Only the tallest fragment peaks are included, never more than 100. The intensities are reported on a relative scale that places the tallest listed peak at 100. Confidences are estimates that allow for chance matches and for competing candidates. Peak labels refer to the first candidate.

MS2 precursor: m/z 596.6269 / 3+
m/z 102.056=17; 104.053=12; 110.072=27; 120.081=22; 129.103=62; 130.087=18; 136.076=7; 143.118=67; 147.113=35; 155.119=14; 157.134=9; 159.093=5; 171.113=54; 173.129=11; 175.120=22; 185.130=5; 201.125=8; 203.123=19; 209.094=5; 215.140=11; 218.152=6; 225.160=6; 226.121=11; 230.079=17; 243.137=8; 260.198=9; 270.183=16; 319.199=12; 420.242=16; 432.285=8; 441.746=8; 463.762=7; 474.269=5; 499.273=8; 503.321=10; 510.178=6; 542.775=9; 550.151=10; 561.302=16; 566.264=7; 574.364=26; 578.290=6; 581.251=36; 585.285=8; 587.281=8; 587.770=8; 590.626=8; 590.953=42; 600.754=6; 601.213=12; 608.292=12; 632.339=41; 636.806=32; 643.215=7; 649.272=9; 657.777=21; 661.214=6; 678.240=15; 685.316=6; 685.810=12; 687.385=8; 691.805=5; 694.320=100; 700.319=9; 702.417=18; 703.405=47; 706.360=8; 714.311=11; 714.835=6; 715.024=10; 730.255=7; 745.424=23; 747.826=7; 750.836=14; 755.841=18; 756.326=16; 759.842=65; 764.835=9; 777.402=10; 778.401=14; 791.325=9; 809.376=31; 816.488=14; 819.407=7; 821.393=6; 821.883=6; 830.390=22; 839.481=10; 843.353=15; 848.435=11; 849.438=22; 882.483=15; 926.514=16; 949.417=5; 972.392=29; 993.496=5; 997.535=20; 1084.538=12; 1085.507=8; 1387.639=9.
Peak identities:
m/z 129.103: y1-H2O+
m/z 703.405: y7+
m/z 590.953: precursor-NH3+++
m/z 147.113: y1+
m/z 972.392: b9+
m/z 574.364: y6+
m/z 130.087: y1-NH3+
m/z 102.056: immonium E
m/z 843.353: b8+
m/z 816.488: y8+
m/z 319.199: y3+
m/z 608.292: y12-NH3++
m/z 226.121: b2-NH3+
m/z 503.321: y5+
m/z 432.285: y4+
m/z 590.626: precursor-H2O+++
m/z 201.125: y2-NH3+
m/z 821.393: b16++
m/z 218.152: y2+
Peptide call: NKPDTGDDELEAALTAK 90%
Mods: none | Formula: C74H122N20O31 | Calculated mass: 1786.8585 Da | Precursor error: +0.2 ppm | Intensity explained: 24% | Backbone bonds with an ion: 9 of 16 | From protein: AAA ATPase (DVU_2024, Q72AH1) | Location: 54-70

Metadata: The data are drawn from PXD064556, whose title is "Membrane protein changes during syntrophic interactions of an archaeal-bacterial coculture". Species in the dataset: Nitratidesulfovibrio vulgaris str. Hildenborough and Methanococcus maripaludis S2. Protease for the digest: trypsin. The instrument was Orbitrap Exploris 480, and the fragmentation method was HCD.